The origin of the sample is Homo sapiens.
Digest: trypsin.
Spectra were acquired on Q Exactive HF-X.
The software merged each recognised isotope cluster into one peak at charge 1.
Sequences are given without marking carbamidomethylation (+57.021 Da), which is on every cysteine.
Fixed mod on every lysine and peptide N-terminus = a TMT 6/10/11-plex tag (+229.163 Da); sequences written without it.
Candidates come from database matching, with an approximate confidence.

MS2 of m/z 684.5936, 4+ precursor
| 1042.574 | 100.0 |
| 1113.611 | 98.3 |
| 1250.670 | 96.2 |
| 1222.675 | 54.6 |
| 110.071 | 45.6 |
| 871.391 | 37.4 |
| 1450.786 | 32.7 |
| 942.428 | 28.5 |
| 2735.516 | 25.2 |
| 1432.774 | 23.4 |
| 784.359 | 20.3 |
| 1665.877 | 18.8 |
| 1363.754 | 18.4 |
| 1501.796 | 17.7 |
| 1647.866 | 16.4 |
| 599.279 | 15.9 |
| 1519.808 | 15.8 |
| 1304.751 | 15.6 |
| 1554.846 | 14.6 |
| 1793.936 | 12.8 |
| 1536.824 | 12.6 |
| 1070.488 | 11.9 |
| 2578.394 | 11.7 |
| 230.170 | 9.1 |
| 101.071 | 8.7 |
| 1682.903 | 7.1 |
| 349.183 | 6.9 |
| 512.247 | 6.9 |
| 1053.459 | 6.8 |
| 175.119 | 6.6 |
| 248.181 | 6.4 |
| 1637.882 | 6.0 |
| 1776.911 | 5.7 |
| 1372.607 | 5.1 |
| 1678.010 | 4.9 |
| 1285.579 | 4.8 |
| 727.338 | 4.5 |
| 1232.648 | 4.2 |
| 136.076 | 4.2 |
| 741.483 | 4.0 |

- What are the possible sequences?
  RLLEGEDAHLSSQQASGQSYSSR
Reliability: 0.99

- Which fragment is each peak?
  y1 175.119
y3 349.183
y4 512.247
y5 599.279
y6 727.338
y7 784.359
y8 871.391
y9 942.428
y10 1070.488
y12 1285.579
y13 1372.607
b4 741.483
b7 1042.574
b8 1113.611
b9 1250.670
b10 1363.754
b11 1450.786
b13 1665.877
b14 1793.936
y10-17 1053.459
b11-18 1432.774
b12-18 1519.808
b13-18 1647.866
b14-17 1776.911
a9 1222.675
a13 1637.882
immonium Q 101.071
immonium H 110.071
immonium Y 136.076
intact tag 230.170